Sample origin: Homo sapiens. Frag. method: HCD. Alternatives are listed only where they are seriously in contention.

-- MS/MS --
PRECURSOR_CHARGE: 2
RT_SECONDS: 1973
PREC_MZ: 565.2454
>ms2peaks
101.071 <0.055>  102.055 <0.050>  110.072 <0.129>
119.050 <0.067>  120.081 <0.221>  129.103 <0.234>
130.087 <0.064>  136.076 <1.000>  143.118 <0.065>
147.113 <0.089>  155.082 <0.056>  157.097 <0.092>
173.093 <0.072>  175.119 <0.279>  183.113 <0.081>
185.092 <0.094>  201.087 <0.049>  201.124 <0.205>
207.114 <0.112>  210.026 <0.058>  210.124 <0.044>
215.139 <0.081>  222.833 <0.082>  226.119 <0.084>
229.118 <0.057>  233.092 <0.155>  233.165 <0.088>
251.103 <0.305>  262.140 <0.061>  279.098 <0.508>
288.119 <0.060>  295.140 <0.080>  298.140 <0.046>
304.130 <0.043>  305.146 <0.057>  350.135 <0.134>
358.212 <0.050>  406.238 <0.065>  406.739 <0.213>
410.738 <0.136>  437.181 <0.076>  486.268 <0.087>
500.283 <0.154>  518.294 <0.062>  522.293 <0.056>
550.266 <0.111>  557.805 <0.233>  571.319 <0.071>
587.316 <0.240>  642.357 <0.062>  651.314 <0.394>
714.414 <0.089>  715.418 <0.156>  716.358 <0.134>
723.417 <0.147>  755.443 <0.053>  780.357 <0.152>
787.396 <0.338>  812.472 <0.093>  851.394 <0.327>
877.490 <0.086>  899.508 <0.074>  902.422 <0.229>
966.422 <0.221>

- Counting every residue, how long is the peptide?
  The peptide has 9 residues.

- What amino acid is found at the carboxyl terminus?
  R (arginine).

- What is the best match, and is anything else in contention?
  1. YDAETLM[Oxidation]DR - confident

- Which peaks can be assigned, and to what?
  Imm-E at 102.055, Imm-Y at 136.076, y_1 at 175.119, a_2 at 251.103, b_2 at 279.098, b_3 at 350.135, y_3 at 437.181, y_4-CH4SO at 486.268, y_4 at 550.266, y_5-CH4SO at 587.316, y_5 at 651.314, y_6-CH4SO at 716.358, y_6 at 780.357, y_7-CH4SO at 787.396, y_7 at 851.394, y_8-CH4SO at 902.422, y_8 at 966.422

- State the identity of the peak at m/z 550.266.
  At m/z 550.266 the ion is y_4, which denotes the last 4 residues (LMDR), charge 1+.